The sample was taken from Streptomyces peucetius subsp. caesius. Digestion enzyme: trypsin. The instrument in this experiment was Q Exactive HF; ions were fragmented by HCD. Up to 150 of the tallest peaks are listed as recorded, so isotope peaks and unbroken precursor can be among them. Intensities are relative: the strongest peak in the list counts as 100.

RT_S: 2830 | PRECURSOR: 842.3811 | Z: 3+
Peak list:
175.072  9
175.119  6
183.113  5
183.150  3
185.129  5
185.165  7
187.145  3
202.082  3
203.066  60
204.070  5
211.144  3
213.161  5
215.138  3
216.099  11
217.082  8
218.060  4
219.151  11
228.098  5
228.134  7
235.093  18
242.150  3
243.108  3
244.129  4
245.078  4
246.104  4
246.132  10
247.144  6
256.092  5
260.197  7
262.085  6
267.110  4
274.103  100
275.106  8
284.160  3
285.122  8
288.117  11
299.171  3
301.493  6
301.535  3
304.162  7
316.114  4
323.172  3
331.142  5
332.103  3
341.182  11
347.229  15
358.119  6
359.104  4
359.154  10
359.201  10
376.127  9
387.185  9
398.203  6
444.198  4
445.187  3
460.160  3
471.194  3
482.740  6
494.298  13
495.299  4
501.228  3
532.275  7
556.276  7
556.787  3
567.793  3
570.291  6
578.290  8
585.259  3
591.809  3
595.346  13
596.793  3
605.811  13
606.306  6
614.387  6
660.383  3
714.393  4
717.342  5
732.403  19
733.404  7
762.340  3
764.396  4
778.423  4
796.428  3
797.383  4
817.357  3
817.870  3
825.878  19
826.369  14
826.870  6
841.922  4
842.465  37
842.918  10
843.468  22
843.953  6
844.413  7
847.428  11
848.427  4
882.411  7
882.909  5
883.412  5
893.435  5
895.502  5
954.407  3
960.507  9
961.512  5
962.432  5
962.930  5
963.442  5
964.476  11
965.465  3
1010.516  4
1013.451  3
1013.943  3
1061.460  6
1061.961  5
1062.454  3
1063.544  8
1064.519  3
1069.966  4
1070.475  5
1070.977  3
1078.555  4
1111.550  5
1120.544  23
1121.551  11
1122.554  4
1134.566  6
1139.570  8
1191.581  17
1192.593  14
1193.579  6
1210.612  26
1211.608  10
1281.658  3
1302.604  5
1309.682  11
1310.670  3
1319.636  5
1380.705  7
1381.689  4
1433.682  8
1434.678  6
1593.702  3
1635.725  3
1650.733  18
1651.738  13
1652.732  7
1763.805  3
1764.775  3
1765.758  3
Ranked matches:
1. SDAINTC[Carbamidomethyl]IGC[Carbamidomethyl]NQAC[Carbamidomethyl]LDHTFSLK [almost certain, 99%]
Chemical formula: C103H165N31O37S3
Calculated monoisotopic mass: 2524.1145 Da
Explained intensity: 52%
Backbone bonds with an ion: 19 of 21
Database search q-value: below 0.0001
Precursor neutral mass: 2524.121 Da
Residues whose order the peaks leave open: S1-D2, L21-K22
Peak identities:
260.197,y2
347.229,y3
494.298,y4
595.346,y5
732.403,y6
847.428,y7
960.507,y8
1120.544,y9
1191.581,y10
1319.636,y11
1433.682,y12
717.342,y12++
1593.702,y13
1650.733,y14
825.878,y14++
1763.805,y15
882.411,y15++
962.432,y16++
1069.966,y18++
203.066,b2
274.103,b3
387.185,b4
501.228,b5
714.393,y6-H2O
1302.604,y11-NH3
817.357,y14-NH3++
1061.460,y18-NH3++
256.092,b3-H2O
585.259,b6-NH3
175.072,a2
246.104,a3
185.129,internal-AI
216.099,internal-NT
218.060,internal-GC[Carbamidomethyl]
228.134,internal-IN
243.108,internal-NQ
262.085,internal-TC[Carbamidomethyl]
299.171,internal-AIN
331.142,internal-C[Carbamidomethyl]IG
332.103,internal-GC[Carbamidomethyl]N
358.119,internal-NTC[Carbamidomethyl]-H2O
376.127,internal-NTC[Carbamidomethyl]
445.187,internal-IGC[Carbamidomethyl]N
460.160,internal-GC[Carbamidomethyl]NQ
204.070,b2 iso1
275.106,b3 iso1
495.299,y4 iso1
733.404,y6 iso1
848.427,y7 iso1
882.909,y15++ iso1
883.412,y15++ iso2
961.512,y8 iso1
962.930,y16++ iso1
1061.961,y18-NH3++ iso1
1062.454,y18-NH3++ iso2
1070.475,y18++ iso1
1070.977,y18++ iso2
1121.551,y9 iso1
1122.554,y9 iso2
1192.593,y10 iso1
1434.678,y12 iso1
1651.738,y14 iso1
1652.732,y14 iso2